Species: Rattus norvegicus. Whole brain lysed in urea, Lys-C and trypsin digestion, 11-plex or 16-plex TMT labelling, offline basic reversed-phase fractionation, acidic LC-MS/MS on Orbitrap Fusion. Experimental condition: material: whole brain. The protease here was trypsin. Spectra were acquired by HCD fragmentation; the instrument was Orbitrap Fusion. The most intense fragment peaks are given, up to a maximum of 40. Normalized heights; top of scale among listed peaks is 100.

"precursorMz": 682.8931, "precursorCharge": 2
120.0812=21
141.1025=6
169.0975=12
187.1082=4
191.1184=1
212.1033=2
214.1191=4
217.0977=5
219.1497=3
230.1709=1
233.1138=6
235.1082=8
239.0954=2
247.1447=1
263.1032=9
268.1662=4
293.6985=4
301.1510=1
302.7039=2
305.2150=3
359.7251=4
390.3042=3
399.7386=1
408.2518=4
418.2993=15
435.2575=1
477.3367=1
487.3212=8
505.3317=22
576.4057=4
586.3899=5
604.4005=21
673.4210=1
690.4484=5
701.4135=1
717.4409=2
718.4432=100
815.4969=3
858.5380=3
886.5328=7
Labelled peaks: y2 +DV at 233.1138, b1 +[TMTpro]-L at 418.2993, b2 +S at 505.3317, b3 +V at 604.4005, b4 +N at 718.4432, b5 +P at 815.4969, b6 +A at 886.5328, b2-18 at 487.3212, b3-18 at 586.3899, b4-17 at 701.4135, a1 at 390.3042, a2 at 477.3367, a3 at 576.4057, a4 at 690.4484, a6 at 858.5380, internal PA-28 at 141.1025, internal PA at 169.0975, internal SV at 187.1082, internal NP at 212.1033, internal VN at 214.1191, internal VF-28 at 219.1497, internal FD-28 at 235.1082, internal VF at 247.1447, internal FD at 263.1032, internal PAV at 268.1662, internal SVN at 301.1510, F immonium at 120.0812, cleaved tag at 305.2150
Assignment: [TMTpro]-LSVNPAVFDV [99%]
Calculated monoisotopic mass: 1363.7672 Da
Precursor mass error: +3.3 ppm
Matched intensity: 91%
Cleavages seen: 7 of 9
Measured neutral mass: 1363.772 Da
Order taken from the database: V7-F8, D9-V10